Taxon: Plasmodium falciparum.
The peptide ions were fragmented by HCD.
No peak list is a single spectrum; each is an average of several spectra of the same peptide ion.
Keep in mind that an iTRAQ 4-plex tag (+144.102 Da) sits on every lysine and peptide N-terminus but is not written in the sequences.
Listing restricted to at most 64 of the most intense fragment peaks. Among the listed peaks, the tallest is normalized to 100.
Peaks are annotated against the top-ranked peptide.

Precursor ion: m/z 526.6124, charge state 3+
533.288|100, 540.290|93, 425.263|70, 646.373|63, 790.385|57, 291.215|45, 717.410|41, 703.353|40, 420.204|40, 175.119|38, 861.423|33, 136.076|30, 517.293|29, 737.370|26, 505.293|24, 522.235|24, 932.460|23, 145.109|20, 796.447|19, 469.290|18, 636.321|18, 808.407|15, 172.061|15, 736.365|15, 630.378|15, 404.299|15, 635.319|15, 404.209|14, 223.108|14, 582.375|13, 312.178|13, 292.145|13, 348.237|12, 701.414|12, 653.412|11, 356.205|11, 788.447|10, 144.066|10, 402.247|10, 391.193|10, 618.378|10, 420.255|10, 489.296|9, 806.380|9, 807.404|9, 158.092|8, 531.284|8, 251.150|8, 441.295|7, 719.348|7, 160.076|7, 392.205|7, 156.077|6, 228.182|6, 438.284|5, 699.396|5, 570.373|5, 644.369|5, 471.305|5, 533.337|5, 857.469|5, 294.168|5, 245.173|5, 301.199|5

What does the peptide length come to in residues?
Residue count: 12.

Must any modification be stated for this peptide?
Yes, this peptide carries oxidation on M1.

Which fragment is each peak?
y1 175.12
y2 312.18
y3 425.26
y4 540.29
y5 703.35
y6 790.39
y7 861.42
y8 932.46
b1 292.15
b2 420.20
b3 533.29
b4 646.37
b5 717.41
b6 788.45
y1-NH3 158.09
y2-H2O 294.17
b2-CH4SO 356.21
b3-CH4SO 469.29
b4-CH4SO 582.38
b5-CH4SO 653.41
b5-H2O 699.40
b7-H2O 857.47
a2 392.21
a3 505.29
a4 618.38
internal LH 251.15
Y immonium 136.08
intact tag 145.11

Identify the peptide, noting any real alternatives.
M[Oxidation]QLLAASYDLHR
Chance of being right: 0.99
Also possible: none

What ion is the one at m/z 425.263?
The peak at m/z 425.263 is assigned to y3, which represents the last 3 residues (LHR), charge 1+.

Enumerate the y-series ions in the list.
y1, y2, y3, y4, y5, y6, y7 and y8.

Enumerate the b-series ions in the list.
b1, b2, b3, b4, b5 and b6.